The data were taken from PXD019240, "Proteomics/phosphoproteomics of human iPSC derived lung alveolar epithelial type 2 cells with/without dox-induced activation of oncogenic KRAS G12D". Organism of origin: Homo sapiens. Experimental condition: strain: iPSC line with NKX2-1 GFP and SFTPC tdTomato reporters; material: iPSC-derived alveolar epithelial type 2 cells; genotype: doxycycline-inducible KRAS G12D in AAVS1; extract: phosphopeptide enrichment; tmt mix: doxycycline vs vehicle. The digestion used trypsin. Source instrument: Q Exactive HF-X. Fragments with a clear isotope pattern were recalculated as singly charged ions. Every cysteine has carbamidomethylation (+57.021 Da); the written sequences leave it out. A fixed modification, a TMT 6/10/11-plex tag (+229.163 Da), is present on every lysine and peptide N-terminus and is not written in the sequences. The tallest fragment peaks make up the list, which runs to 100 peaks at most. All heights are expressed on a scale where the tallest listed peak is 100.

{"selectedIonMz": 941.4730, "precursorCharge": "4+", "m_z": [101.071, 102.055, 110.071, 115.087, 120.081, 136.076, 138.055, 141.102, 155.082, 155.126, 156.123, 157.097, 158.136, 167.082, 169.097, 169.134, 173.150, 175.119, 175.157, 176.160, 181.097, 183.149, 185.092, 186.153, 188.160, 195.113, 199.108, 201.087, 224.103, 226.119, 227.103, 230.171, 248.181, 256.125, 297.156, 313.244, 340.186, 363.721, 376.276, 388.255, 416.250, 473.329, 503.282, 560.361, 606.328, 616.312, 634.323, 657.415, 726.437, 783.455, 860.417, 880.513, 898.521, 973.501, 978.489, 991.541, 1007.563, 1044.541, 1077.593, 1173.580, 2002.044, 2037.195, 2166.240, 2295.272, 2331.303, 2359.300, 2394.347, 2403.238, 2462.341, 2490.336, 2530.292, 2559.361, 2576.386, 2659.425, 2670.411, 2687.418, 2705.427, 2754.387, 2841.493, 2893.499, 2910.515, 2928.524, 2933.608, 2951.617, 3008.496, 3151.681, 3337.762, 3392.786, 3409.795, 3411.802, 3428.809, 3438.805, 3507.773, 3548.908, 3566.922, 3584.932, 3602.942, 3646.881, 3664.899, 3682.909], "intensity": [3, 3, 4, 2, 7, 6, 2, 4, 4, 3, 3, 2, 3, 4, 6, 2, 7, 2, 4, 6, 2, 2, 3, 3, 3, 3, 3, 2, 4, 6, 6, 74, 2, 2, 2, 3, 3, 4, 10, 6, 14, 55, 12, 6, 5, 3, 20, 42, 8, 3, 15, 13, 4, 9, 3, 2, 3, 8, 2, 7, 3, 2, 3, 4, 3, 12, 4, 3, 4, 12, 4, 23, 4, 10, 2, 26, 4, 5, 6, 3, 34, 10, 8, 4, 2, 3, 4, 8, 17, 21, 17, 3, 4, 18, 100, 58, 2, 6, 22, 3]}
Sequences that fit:
- WSMPELAEVEENKKMS(+79.97)QPGS(+79.97)PSPK (firm)
PTMs: phosphorylation on S16 and phosphorylation on S20
Theoretical neutral mass: 3761.8622 Da
Precursor mass error: +0.2 ppm
Intensity explained: 44%
Cleavages seen: 15 of 23
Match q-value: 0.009
Protein: Chromodomain-helicase-DNA-binding protein 4 (CHD4, Q14839)
Species: Homo sapiens
Residues whose order the peaks leave open: P4-E5, V9-K13, S16-Q17, P18-S20
Identified fragments:
376.28 → y1
473.33 → y2
560.36 → y3
657.42 → y4
978.49 → y7
416.25 → b1
503.28 → b2
634.32 → b3
860.42 → b5
973.50 → b6
1044.54 → b7
1173.58 → b8
2002.04 → b13
2359.30 → b14
2490.34 → b15
726.44 → y5-H3PO4
363.72 → y5-H3PO4++
783.46 → y6-H3PO4
880.51 → y7-H3PO4
616.31 → b3-H2O
2559.36 → b16-H3PO4
2687.42 → b17-H3PO4
2841.49 → b19-H3PO4
3008.50 → b20-H3PO4
388.26 → a1
606.33 → a3
2331.30 → a14
2462.34 → a15
340.19 → PEL internal
101.07 → Imm-Q
102.06 → Imm-E
230.17 → whole tag